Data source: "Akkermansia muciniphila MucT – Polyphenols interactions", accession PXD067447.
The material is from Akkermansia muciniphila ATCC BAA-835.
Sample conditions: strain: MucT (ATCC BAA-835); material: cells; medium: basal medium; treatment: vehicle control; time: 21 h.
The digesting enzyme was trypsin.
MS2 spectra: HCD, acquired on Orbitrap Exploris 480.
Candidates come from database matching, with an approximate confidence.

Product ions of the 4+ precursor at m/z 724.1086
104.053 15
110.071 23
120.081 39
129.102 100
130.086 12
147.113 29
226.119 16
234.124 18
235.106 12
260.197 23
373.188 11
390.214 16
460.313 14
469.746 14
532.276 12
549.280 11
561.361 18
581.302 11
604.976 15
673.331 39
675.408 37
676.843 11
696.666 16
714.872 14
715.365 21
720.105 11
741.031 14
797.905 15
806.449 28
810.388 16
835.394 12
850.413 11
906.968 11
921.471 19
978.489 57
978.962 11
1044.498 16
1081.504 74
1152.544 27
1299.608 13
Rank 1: KNFPADHKWNKLDFACGDMNTSIIK, probability 99%
Mass error: +0.1 ppm
Share of listed intensity explained: 86%
Cleavages seen: 15 of 24
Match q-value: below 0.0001
Protein's organism: Akkermansia muciniphila
Explained peaks:
104.053 15 M immonium
110.071 23 H immonium
120.081 39 F immonium
129.102 100 y1-H2O
130.086 12 y1-NH3
147.113 29 y1
226.119 16 b2-NH3
234.124 18 unassigned
235.106 12 unassigned
260.197 23 y2
373.188 11 b3-NH3
390.214 16 b3
460.313 14 y4
469.746 14 b8++
532.276 12 b13+++
549.280 11 internal-PADHK
561.361 18 y5
581.302 11 b14+++
604.976 15 b15+++
673.331 39 b6
675.408 37 y6
676.843 11 unassigned
696.666 16 b18+++
714.872 14 unassigned
715.365 21 unassigned
720.105 11 unassigned
741.031 14 y19+++
797.905 15 b13++
806.449 28 y7
810.388 16 b7
835.394 12 unassigned
850.413 11 unassigned
906.968 11 b15++
921.471 19 y8
978.489 57 y9
978.962 11 unassigned
1044.498 16 b18++
1081.504 74 y10
1152.544 27 y11
1299.608 13 y12